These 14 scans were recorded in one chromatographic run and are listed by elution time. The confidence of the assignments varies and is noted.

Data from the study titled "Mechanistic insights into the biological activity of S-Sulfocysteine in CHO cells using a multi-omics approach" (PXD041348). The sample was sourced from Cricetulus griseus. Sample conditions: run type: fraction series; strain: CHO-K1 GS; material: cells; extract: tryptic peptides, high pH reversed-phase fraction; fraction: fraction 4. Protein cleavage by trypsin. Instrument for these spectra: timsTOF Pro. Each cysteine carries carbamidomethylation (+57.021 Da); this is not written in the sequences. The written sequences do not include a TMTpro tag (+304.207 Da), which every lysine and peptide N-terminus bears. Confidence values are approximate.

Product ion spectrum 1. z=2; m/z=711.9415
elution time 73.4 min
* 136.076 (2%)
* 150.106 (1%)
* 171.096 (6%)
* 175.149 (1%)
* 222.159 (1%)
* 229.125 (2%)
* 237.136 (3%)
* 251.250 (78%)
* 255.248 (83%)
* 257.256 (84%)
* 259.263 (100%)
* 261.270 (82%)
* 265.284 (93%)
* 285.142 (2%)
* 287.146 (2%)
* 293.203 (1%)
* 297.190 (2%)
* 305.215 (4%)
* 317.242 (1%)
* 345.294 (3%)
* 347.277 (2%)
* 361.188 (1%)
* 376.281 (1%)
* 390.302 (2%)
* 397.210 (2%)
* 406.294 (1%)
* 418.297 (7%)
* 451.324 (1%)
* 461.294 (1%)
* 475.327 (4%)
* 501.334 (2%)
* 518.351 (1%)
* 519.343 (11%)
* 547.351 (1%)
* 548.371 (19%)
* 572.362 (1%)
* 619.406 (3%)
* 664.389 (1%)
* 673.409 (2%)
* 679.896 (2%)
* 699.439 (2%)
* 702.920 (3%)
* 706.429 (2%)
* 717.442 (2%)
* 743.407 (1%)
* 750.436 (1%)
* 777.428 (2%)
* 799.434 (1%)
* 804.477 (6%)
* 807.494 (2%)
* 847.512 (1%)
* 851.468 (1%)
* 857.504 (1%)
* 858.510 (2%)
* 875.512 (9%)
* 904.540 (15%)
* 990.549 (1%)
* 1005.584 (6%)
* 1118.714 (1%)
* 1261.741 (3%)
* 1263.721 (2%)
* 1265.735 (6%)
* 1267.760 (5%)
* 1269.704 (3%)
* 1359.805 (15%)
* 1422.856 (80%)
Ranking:
1. ITPTSAPK, 0.90
Assignments: 548.371 (y2), 904.540 (y6), 519.343 (b2), 875.512 (b6), 418.297 (b1), 1005.584 (y7), 804.477 (b5), 305.215 (tag ion), 619.406 (y3), 706.429 (y4), 390.302 (a1), 717.442 (b4), 699.439 (b4-H2O), 807.494 (y5), 501.334 (b2-H2O), 847.512 (a6), 451.324 (y1), 857.504 (b6-H2O)

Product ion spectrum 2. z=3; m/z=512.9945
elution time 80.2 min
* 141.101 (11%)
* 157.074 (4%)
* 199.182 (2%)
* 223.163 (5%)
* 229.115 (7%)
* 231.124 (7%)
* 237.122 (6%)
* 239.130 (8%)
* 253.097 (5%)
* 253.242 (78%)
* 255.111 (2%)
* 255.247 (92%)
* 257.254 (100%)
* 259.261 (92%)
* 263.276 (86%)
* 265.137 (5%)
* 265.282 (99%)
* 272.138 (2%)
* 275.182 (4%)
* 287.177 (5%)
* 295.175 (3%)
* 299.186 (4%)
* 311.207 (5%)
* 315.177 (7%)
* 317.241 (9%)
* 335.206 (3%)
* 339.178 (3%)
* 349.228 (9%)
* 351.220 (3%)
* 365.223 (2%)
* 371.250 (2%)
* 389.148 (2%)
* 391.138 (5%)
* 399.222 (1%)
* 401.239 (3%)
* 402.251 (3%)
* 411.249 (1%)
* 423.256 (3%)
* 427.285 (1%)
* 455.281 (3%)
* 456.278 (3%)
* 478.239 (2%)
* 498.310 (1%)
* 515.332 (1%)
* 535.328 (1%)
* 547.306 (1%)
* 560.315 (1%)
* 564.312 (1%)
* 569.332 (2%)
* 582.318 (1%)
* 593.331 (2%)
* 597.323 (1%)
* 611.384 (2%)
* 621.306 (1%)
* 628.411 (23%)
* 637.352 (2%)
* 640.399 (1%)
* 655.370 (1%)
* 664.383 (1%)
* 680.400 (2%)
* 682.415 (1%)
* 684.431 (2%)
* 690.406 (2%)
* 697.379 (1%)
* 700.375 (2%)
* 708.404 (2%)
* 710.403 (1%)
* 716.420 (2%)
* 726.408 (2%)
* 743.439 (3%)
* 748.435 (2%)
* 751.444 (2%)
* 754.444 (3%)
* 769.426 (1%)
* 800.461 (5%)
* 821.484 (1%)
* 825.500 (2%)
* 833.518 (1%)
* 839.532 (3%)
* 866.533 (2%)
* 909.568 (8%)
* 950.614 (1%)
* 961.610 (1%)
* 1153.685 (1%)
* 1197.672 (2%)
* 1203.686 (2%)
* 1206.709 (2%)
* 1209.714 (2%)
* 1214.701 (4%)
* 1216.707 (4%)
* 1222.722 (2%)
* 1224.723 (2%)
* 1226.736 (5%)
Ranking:
1. KGDLLLNR, 0.90
Assignments: 628.411 (y5), 909.568 (b3), 800.461 (y7), 402.251 (y3), 455.281 (b3++), 743.439 (y6), 272.138 (y2-NH3), 726.408 (y6-NH3), 611.384 (y5-NH3), 515.332 (y4), 498.310 (y4-NH3)

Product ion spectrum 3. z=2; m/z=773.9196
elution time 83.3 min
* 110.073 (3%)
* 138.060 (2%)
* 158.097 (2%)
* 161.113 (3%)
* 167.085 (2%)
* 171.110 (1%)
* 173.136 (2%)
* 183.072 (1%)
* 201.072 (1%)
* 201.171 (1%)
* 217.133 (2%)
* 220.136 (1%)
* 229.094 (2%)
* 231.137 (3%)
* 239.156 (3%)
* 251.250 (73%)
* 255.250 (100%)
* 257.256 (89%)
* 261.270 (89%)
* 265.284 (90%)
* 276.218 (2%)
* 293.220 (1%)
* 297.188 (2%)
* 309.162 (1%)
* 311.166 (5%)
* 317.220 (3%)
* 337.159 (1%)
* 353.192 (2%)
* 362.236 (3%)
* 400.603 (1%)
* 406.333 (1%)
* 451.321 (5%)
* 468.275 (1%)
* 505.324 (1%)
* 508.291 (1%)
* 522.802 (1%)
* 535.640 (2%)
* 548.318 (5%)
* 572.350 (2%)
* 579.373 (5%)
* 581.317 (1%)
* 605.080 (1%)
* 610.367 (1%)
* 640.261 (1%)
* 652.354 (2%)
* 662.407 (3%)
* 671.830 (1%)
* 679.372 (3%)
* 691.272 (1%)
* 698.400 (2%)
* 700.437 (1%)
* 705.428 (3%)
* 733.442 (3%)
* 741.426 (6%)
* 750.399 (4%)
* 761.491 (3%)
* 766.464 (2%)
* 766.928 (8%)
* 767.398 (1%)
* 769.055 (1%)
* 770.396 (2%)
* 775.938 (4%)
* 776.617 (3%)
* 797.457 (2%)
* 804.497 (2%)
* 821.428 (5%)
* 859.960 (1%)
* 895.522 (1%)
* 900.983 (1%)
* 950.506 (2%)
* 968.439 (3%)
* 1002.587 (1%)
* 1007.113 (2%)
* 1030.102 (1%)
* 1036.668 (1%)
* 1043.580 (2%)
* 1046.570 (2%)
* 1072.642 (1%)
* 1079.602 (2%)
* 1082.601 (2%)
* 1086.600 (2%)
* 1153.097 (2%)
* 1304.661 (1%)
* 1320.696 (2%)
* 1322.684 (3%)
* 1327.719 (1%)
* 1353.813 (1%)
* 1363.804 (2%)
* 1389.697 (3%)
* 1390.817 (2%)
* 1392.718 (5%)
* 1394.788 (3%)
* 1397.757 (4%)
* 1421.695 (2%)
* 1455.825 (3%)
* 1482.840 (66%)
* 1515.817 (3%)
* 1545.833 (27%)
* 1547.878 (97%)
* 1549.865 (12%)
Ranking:
1. GWMAAM[Oxidation]QK, 0.90
Assignments: 579.373 (y2), 451.321 (y1), 548.318 (b2), 821.428 (b5), 750.399 (b4), 362.236 (b1), 804.497 (y5-CH4SO), 797.457 (y4)

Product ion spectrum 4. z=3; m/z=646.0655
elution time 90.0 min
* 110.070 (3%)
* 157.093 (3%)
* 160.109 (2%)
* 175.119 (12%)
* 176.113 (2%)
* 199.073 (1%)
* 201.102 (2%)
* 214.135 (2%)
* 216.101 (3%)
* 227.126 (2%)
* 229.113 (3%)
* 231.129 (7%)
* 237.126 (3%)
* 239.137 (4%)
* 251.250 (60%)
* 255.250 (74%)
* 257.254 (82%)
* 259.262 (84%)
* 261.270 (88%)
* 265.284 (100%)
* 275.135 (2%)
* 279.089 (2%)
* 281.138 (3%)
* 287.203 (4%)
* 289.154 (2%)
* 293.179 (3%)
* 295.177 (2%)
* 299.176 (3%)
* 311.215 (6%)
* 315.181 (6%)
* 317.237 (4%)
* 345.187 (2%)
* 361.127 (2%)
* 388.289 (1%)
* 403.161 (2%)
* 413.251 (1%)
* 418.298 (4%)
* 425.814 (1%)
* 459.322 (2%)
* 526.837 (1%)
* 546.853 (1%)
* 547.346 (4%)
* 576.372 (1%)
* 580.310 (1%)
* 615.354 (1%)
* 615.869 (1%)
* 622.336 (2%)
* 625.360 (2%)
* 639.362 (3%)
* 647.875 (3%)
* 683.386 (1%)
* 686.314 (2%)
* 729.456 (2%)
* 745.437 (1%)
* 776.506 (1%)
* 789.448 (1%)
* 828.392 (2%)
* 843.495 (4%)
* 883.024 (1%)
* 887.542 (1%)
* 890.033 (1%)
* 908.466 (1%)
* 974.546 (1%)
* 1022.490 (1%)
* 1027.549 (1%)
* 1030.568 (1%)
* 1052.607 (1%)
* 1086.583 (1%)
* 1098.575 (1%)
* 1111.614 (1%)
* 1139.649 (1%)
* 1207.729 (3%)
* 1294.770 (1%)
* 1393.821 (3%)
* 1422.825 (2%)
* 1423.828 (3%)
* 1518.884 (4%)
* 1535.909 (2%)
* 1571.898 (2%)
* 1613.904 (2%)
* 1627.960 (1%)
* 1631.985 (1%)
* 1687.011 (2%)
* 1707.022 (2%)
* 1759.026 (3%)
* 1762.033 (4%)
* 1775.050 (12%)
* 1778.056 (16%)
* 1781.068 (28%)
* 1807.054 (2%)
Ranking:
1. LKNENSQLLLR, 0.90
Assignments: 175.119 (y1), 1518.884 (y10), 843.495 (y7), 418.298 (b1), 547.346 (b4++), 647.875 (b6++), 1207.729 (b5), 639.362 (b6-NH3++), 1423.828 (b7 iso1), 729.456 (y6), 1422.825 (b7), 1535.909 (b8), 1086.583 (y9), 1631.985 (b9-NH3), 1294.770 (b6), 413.251 (y7-H2O++)

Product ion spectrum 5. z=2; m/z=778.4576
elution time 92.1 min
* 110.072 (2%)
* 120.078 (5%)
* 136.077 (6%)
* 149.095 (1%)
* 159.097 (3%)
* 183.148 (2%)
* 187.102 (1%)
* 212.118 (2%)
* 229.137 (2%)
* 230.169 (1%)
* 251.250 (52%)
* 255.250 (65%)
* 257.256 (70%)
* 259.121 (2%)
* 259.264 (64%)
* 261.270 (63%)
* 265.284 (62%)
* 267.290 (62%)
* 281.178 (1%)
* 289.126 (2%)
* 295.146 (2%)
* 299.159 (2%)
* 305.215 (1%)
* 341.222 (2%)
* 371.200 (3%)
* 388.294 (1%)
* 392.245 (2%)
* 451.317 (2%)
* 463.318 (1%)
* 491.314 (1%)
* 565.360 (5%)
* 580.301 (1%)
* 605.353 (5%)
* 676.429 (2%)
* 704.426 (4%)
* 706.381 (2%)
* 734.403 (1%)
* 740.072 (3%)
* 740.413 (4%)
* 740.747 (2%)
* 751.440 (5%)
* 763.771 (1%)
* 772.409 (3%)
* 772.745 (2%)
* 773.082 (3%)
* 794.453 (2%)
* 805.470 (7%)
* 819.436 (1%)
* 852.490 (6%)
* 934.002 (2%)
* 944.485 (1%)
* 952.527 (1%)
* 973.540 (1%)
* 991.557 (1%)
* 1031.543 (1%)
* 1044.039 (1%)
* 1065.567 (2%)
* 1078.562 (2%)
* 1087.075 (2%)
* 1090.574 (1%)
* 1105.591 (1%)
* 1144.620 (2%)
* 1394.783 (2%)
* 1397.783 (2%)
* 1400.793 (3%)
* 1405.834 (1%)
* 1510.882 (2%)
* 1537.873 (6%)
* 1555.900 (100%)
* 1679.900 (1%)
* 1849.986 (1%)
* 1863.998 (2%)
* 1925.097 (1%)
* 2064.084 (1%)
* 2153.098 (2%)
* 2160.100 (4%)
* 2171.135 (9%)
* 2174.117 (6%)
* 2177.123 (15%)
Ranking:
1. SVNVTWNK, 0.90
Assignments: 1555.900 (precursor), 805.470 (b5), 852.490 (y4), 605.353 (b3), 751.440 (y3), 565.360 (y2), 704.426 (b4), 451.317 (y1), 676.429 (a4), 392.245 (b1), 1105.591 (b7), 491.314 (b2), 991.557 (b6), 463.318 (a2), 305.215 (tag ion), 734.403 (y3-NH3), 973.540 (b6-H2O)

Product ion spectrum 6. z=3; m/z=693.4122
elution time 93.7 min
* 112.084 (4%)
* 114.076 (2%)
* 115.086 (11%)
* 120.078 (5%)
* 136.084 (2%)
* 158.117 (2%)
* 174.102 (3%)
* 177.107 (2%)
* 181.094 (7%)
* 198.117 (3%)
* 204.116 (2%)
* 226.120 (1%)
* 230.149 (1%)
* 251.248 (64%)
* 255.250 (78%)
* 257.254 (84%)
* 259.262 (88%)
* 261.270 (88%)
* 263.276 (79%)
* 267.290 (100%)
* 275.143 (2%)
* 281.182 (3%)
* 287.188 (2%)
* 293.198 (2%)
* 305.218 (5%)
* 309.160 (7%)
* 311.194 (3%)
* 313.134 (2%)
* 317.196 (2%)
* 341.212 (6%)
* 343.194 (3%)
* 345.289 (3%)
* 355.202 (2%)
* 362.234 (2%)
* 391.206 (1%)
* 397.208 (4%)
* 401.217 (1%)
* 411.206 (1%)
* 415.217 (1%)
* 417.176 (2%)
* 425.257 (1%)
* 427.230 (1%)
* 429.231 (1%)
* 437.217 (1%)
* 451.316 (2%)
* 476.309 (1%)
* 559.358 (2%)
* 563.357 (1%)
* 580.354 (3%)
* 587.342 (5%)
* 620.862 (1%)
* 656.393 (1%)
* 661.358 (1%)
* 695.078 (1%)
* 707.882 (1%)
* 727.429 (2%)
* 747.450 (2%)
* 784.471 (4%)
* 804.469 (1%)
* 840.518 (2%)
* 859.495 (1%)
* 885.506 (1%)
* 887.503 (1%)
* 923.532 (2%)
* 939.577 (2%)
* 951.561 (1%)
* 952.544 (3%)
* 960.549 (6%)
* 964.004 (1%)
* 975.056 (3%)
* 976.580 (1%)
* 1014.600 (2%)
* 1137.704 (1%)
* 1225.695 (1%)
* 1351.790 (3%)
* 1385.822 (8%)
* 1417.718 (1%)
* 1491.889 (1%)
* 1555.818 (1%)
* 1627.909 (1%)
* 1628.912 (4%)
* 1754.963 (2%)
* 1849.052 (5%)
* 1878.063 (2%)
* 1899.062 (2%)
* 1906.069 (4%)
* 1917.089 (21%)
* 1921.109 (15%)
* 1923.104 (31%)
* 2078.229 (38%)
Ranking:
1. GPQPTRPTVLFEK, 0.90
Assignments: 120.078 (F immonium), 587.342 (b3), 1351.790 (b10), 580.354 (y2), 362.234 (b1), 939.577 (y5), 727.429 (y3), 840.518 (y4), 559.358 (a3), 923.532 (b6-H2O), 451.316 (y1), 1491.889 (y10), 1627.909 (b12)

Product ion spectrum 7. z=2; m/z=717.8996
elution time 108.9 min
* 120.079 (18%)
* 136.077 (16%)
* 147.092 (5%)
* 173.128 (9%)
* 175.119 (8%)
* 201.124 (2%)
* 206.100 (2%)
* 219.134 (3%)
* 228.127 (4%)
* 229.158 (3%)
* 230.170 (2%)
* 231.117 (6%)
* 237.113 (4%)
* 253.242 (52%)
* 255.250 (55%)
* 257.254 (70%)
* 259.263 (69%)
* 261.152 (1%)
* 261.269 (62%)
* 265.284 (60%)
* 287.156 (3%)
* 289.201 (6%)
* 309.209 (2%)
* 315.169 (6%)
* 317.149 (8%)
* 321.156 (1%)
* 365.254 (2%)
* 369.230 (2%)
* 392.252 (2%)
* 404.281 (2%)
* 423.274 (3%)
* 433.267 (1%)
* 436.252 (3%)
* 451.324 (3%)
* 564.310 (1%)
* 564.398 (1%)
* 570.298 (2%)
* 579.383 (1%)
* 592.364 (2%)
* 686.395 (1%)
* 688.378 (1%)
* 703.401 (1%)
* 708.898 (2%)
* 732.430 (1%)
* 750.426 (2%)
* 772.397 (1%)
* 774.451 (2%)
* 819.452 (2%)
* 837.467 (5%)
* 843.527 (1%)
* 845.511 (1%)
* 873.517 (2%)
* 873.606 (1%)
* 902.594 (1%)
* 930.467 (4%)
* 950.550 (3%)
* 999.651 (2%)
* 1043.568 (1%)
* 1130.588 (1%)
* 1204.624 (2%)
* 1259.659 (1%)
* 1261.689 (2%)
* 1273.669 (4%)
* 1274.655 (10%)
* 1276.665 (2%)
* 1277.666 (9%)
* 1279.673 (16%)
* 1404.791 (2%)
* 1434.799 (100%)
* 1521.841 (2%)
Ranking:
1. SLSASSLFYR, 0.90
Assignments: 1434.799 (precursor), 120.079 (F immonium), 136.077 (Y immonium), 175.119 (y1), 837.467 (b6), 930.467 (y8), 950.550 (b7), 592.364 (b3), 750.426 (b5), 392.252 (b1), 819.452 (b6-H2O), 708.898 (precursor-H2O++), 1043.568 (y9), 321.156 (y2-NH3), 732.430 (b5-H2O), 772.397 (y6)

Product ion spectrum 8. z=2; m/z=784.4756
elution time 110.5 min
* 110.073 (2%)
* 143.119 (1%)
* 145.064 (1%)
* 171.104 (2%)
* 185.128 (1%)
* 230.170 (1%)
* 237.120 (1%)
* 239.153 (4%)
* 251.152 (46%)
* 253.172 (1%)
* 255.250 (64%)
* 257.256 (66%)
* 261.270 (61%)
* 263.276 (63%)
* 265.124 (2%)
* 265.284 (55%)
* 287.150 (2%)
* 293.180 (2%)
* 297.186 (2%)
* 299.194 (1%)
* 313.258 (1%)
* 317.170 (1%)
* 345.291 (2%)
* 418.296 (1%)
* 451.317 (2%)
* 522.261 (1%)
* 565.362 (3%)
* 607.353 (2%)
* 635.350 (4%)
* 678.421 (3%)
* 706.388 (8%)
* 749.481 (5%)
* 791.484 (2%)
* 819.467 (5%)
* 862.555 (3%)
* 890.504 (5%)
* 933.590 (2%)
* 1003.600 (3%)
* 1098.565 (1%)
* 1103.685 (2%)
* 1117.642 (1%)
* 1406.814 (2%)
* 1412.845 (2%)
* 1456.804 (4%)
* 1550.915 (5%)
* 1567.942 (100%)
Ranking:
1. CGLALALNK, 0.90
Assignments: 1567.942 (precursor), 706.388 (b4), 819.467 (b5), 890.504 (b6), 749.481 (y4), 635.350 (b3), 565.362 (y2), 862.555 (y5), 1003.600 (b7), 451.317 (y1), 607.353 (a3), 933.590 (y6), 522.261 (b2), 1117.642 (b8)

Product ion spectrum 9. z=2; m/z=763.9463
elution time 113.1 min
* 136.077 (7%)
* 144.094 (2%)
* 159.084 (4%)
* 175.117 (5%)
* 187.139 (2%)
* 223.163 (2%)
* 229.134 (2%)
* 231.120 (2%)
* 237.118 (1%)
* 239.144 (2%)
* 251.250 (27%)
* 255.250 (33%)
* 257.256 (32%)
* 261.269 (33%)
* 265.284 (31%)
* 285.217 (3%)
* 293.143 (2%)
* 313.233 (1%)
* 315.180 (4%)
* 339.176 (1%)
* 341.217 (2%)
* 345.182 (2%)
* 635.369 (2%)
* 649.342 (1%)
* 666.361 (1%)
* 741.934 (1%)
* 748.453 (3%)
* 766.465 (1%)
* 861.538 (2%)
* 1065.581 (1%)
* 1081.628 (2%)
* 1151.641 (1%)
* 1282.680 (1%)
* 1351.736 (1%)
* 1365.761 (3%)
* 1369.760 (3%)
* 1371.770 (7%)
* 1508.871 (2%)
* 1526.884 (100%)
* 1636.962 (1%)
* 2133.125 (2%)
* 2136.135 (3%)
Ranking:
1. ATGTLLYGLASR, 0.90
Assignments: 1526.884 (precursor), 136.077 (Y immonium), 175.117 (y1), 315.180 (y3-H2O), 748.453 (b5), 861.538 (b6), 1081.628 (b8), 635.369 (b4), 1151.641 (y11), 666.361 (y6)

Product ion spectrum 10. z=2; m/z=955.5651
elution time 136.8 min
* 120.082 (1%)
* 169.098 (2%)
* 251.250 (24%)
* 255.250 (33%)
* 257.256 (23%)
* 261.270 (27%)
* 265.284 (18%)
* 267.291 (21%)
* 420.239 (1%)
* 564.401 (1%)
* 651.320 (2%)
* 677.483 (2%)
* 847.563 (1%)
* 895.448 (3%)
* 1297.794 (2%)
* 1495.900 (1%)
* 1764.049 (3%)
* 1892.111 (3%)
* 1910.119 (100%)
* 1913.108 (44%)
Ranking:
1. DSGSPFPAAVILK, 0.90
Assignments: 1910.119 (precursor), 895.448 (b6), 677.483 (y3), 651.320 (b4), 564.401 (y2), 120.082 (F immonium), 420.239 (b1)

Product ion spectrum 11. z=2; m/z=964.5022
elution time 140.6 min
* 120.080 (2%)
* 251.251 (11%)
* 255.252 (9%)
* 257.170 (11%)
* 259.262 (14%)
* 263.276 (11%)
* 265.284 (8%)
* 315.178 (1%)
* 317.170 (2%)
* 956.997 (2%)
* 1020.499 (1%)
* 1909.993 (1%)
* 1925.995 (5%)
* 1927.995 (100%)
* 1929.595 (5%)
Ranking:
1. LASFWAQPQDAFSR, 0.60
Assignments: 1927.995 (precursor), 120.080 (F immonium)

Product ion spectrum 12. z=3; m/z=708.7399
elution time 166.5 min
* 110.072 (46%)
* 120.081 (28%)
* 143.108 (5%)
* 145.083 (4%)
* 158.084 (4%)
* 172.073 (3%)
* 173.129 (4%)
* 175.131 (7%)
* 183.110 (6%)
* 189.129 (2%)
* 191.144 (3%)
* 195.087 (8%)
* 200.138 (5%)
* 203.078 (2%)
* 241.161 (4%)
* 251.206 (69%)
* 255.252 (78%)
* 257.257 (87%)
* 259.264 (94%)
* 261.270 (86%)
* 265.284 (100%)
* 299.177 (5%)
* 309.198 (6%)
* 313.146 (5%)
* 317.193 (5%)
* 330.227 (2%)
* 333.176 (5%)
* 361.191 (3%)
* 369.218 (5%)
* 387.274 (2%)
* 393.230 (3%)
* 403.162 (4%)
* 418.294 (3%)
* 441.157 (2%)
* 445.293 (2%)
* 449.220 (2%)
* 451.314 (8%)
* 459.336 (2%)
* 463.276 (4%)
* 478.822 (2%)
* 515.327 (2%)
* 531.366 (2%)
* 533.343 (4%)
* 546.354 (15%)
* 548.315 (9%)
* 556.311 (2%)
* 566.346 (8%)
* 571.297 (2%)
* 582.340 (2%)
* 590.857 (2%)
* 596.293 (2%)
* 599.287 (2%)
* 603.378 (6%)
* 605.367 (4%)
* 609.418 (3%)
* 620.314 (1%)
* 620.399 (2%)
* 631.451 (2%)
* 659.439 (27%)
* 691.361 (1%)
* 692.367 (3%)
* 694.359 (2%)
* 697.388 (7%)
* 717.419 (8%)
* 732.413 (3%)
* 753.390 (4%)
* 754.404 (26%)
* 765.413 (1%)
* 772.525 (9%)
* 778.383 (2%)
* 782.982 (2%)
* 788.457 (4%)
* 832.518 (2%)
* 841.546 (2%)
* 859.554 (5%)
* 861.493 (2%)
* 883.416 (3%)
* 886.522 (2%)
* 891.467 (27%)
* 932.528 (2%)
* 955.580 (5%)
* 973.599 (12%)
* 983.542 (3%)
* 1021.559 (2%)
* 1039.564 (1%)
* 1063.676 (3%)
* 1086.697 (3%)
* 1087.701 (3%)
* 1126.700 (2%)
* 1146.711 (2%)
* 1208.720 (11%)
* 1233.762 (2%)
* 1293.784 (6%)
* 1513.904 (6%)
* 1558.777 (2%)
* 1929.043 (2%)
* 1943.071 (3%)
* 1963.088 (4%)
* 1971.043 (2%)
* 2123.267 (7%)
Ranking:
1. LQLLSNLFHGMDK, 0.99
Assignments: 110.072 (H immonium), 120.081 (F immonium), 659.439 (b3), 891.467 (y5), 754.404 (y4), 546.354 (b2), 973.599 (b6), 772.525 (b4), 566.346 (y2), 451.314 (y1), 697.388 (y3), 955.580 (b6-H2O), 859.554 (b5), 418.294 (b1), 1087.701 (b7 iso1), 1086.697 (b7), 631.451 (a3), 441.157 (internal HGMD), 1233.762 (b8), 841.546 (b5-H2O)
Likely interfering peptide: NIANPTAMLLSASNMLR (3+), giving 603.378 (b3), 620.314 (y5), 717.419 (b4), 778.383 (y7)

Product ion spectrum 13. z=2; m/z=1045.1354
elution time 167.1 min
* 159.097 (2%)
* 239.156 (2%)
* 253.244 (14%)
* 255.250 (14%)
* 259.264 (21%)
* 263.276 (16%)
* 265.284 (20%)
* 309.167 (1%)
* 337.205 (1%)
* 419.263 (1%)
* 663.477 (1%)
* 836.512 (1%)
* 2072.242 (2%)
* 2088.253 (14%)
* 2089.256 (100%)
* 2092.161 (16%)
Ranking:
1. NPILWNVADVVIK, 0.60
Assignments: 2089.256 (precursor), 419.263 (b1), 663.477 (y3)

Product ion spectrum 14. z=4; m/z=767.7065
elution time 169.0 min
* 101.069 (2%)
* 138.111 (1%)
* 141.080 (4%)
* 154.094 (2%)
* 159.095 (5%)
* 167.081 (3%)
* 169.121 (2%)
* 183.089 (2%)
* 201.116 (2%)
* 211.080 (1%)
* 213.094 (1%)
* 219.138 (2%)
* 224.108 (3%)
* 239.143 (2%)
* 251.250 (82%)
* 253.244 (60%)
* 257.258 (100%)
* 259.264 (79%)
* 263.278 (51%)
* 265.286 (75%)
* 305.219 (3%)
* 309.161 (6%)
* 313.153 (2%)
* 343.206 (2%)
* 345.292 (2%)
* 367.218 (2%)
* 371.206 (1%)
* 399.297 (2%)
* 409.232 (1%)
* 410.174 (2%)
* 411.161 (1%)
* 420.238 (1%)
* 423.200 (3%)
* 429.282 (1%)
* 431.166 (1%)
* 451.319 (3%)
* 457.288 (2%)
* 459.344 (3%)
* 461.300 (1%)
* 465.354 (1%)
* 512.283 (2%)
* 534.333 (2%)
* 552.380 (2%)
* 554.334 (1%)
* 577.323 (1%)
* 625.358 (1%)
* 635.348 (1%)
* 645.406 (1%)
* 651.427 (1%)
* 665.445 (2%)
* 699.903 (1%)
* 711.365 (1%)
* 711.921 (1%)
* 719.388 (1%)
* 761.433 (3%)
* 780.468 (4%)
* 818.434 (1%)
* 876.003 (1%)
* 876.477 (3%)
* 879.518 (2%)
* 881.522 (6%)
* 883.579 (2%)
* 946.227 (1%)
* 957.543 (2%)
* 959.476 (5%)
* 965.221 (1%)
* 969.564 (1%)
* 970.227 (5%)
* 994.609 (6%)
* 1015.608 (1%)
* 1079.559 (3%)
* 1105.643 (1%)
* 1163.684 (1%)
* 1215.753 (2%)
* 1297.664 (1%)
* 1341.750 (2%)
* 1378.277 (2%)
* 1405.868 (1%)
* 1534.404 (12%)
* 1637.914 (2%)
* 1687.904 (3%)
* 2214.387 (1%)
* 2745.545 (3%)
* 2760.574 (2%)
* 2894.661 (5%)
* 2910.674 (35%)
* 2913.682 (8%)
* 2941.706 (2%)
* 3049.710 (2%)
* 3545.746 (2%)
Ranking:
1. DLLDDLKSELTGKFEK, 0.90
Assignments: 1534.404 (precursor++), 780.468 (y8++), 451.319 (y1), 761.433 (b4), 1637.914 (b9), 876.003 (b10++), 420.238 (b1)